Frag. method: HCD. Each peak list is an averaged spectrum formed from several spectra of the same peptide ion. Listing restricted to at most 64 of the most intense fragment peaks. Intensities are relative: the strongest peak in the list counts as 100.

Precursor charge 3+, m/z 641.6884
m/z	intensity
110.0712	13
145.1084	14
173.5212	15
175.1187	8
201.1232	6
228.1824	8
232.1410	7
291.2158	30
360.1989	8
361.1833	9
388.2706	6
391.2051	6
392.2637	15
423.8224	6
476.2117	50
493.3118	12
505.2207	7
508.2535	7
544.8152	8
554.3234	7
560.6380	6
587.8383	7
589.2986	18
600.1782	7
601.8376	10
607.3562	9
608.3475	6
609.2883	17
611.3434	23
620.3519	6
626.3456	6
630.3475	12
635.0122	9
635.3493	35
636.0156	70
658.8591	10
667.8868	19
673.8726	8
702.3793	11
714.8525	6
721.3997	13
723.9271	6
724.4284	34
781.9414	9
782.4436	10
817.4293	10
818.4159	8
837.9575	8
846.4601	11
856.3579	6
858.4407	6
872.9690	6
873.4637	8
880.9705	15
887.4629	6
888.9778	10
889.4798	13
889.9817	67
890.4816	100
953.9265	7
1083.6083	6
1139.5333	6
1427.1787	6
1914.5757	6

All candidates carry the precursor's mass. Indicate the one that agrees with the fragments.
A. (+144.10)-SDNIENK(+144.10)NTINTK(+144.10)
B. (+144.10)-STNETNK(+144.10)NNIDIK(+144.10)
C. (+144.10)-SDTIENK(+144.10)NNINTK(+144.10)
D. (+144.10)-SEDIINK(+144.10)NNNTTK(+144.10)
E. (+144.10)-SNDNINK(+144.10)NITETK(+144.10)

(+144.10)-SEDIINK(+144.10)NNNTTK(+144.10), listed as D.

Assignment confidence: near certain
Fragment assignments: y1+ = 291.2158 | y2+ = 392.2637 | y3+ = 493.3118 | y4+ = 607.3562 | y5+ = 721.3997 | y7++ = 554.3234 | y8++ = 611.3434 | y9++ = 667.8868 | y10++ = 724.4284 | y11++ = 781.9414 | y12++ = 846.4601 | b1+ = 232.1410 | b2+ = 361.1833 | b3+ = 476.2117 | b4+ = 589.2986 | b5+ = 702.3793 | b7++ = 544.8152 | b8++ = 601.8376 | b9++ = 658.8591 | y6-H2O+ = 817.4293 | y6-NH3+ = 818.4159 | y12-NH3++ = 837.9575 | precursor-NH3+++ = 636.0156 | tag ion = 145.1084 | y11++ isotope = 782.4436